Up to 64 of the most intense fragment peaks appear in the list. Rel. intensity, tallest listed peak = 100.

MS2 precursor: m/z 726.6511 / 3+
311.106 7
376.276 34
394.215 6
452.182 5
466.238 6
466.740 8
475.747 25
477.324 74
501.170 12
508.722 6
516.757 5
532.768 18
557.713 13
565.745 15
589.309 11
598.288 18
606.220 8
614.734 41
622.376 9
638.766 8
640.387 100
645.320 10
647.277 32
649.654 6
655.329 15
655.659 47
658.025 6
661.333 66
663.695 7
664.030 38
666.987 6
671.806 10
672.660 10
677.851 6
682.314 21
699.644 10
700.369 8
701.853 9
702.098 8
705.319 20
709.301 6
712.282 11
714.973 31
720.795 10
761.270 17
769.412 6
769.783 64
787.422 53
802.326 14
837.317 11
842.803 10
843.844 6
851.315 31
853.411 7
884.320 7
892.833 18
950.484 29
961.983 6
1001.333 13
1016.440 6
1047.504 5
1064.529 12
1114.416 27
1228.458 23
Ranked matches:
1. [TMT6plex]-HES[Phospho]S[Phospho]GNLNYM[Oxidation]YTK[TMT6plex], 0.99
Molecular formula: C82[13C]8H140N20[15N]2O34P2S
Monoisotopic mass: 2176.9307 Da
Precursor error: +0.3 ppm
Backbone bonds with an ion: 7 of 12
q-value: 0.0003
Source protein: Uncharacterized protein (PF3D7_1021700, Q8IJI6)
Precursor neutral mass: 2176.931 Da
Assignments:
311.106: int YM[Oxidation]
376.276: y1
394.215: y4 2+
452.182: b6-H3PO4 2+
466.740: y5-H2O 2+
475.747: y5 2+
477.324: y2
501.170: b6 2+
508.722: b7-H3PO4 2+
532.768: y6 2+
557.713: b7 2+
565.745: b8-H3PO4 2+
589.309: y7 2+
606.220: b8-NH3 2+
614.734: b8 2+
622.376: y3-H2O
640.387: y3
647.277: b9-H3PO4 2+
705.319: prec-CH4SO 3+
720.795: b10-H3PO4 2+
761.270: b10-NH3 2+
769.412: y4-H2O
769.783: b10 2+
787.422: y4
802.326: b11-H3PO4 2+
842.803: b11-NH3 2+
851.315: b11 2+
892.833: b12-H2O 2+
950.484: y5
1001.333: b6
1016.440: b7-H3PO4
1047.504: y6-NH3
1064.529: y6
1114.416: b7
1228.458: b8

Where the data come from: The sample derives from Plasmodium falciparum 3D7. Sample details: strain: 3D7 DiCre PP7-HA:loxP; material: schizonts (saponin-lysed parasite pellet); medium: RPMI 1640 with Albumax II in human erythrocytes; extract: SMOAC phosphopeptide enrichment, basic reversed-phase fractionation; tmt channels: vehicle (DMSO) vs rapamycin-induced PP7 disruption, 5 each; fraction: fraction 4. Digested with trypsin. Acquisition: CID on Orbitrap Eclipse.